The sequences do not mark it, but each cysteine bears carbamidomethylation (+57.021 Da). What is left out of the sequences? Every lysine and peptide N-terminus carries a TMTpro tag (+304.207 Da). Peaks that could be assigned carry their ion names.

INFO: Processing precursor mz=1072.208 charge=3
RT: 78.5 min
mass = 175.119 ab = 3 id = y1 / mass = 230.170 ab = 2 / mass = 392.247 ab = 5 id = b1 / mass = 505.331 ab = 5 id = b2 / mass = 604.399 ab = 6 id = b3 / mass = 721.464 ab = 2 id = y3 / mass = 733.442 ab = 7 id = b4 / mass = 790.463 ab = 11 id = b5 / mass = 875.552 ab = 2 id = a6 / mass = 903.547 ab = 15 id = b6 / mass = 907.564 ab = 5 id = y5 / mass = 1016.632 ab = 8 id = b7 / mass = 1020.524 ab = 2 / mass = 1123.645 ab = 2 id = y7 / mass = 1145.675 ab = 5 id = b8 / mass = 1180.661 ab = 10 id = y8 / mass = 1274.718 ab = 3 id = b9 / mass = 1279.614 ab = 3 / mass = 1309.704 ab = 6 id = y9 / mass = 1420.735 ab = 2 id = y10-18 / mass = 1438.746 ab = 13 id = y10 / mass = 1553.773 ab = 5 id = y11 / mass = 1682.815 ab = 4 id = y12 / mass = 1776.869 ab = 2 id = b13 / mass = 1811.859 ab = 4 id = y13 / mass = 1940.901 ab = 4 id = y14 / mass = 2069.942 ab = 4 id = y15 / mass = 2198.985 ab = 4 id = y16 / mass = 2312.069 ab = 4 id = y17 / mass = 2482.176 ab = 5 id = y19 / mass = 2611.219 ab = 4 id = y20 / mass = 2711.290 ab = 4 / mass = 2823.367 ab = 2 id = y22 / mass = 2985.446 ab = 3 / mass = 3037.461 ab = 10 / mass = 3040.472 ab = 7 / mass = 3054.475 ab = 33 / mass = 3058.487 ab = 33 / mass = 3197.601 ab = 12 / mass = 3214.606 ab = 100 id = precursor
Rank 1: SIVEGIIEEEEEDEEGSESVNKR [firm]
Modifications: only the fixed ones
Chemical formula: C122[13C]14H222N30[15N]4O54
Calculated mass: 3213.6022 Da
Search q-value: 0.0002
Taxon: Rattus norvegicus
Measured neutral mass: 3213.602 Da

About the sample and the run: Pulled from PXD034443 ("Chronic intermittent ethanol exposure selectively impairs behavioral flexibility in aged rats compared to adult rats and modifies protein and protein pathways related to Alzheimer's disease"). The sample under study is from Rattus norvegicus. Recorded for this sample: material: hippocampus; time: aged (70 weeks old at start); tmt mix: ethanol gavage and water gavage rats; fraction: 10. Proteins were subjected to digestion with trypsin. MS instrument: Q Exactive HF.